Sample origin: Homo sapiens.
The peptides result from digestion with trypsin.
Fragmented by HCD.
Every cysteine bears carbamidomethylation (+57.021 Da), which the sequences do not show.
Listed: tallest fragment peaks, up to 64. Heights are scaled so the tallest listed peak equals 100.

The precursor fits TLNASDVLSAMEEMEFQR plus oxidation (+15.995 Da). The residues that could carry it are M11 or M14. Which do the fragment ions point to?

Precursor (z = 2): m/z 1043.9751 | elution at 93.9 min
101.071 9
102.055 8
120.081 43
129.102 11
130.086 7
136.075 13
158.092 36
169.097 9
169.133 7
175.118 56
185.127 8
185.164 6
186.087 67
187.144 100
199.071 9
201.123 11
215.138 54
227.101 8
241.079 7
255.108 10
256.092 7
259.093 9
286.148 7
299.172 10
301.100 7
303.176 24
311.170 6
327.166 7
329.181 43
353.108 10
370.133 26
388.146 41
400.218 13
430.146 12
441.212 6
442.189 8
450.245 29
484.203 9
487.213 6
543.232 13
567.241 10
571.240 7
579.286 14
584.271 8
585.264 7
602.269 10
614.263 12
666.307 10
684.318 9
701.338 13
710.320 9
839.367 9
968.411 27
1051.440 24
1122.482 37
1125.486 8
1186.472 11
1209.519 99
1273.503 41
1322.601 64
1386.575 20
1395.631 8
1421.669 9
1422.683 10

Modification site M11, peptide TLNASDVLSAM(+15.99)EEMEFQR. y5 at 710.320, y6 at 839.367 and y7 at 968.411 can be matched with the modification on M11, but not with it on M14.

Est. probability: 0.99
Fragment ions:
y1 175.118
y2 303.176
y3 450.245
y4 579.286
y5 710.320
y6 839.367
y7 968.411
y9 1186.472
y10 1273.503
y11 1386.575
b2 215.138
b3 329.181
b4 400.218
b6 602.269
b7 701.338
y1-NH3 158.092
y2-NH3 286.148
y8-CH4SO 1051.440
y9-CH4SO 1122.482
y10-CH4SO 1209.519
y11-CH4SO 1322.601
y12-CH4SO 1421.669
b3-H2O 311.170
b6-H2O 584.271
b7-NH3 684.318
a2 187.144
internal NA 186.087
internal LS 201.123
internal EE-H2O 241.079
internal EE 259.093
internal LNA 299.172
internal NASD 388.146
immonium Q 101.071
immonium E 102.055
immonium F 120.081
y12-CH4SO iso1 1422.683